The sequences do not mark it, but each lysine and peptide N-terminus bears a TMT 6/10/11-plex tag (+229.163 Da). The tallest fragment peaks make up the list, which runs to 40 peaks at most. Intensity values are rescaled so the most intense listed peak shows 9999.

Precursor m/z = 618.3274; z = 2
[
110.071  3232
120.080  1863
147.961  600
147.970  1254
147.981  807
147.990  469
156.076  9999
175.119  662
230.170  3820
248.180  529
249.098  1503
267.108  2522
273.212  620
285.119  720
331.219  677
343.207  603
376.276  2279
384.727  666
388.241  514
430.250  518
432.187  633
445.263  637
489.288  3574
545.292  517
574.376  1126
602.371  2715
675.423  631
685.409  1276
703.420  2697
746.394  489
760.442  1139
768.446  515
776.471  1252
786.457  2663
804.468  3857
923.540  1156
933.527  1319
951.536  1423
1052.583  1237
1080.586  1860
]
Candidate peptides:
- TGTITTFEH, near certain
Mods: only the fixed ones | Elemental formula: C52[13C]4H87N12[15N]O18 | Matched intensity: 79% | Backbone bonds with an ion: 8 of 8 | Protein: Elongation factor 2 (EEF2, A0A8C0MEW3) | Species: Canis lupus | Measured neutral mass: 1234.640 Da | Specificity: one end was not made by the enzyme | Residues the ladder does not order: none
Annotation:
- y1, 156.076
- y2, 285.119
- y3, 432.187
- b1, 331.219
- b2, 388.241
- b3, 489.288
- b4, 602.371
- b5, 703.420
- b6, 804.468
- b7, 951.536
- b8, 1080.586
- y2-H2O, 267.108
- b5-H2O, 685.409
- b6-H2O, 786.457
- b7-H2O, 933.527
- a4, 574.376
- a5, 675.423
- a6, 776.471
- a7, 923.540
- a8, 1052.583
- imm(H), 110.071
- imm(F), 120.080
- intact tag, 230.170

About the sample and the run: The sample analysed here came from Canis lupus familiaris. Experimental condition: strain: MDCK-II. The proteins were cleaved with trypsin. The measurements were made on Orbitrap Fusion Lumos.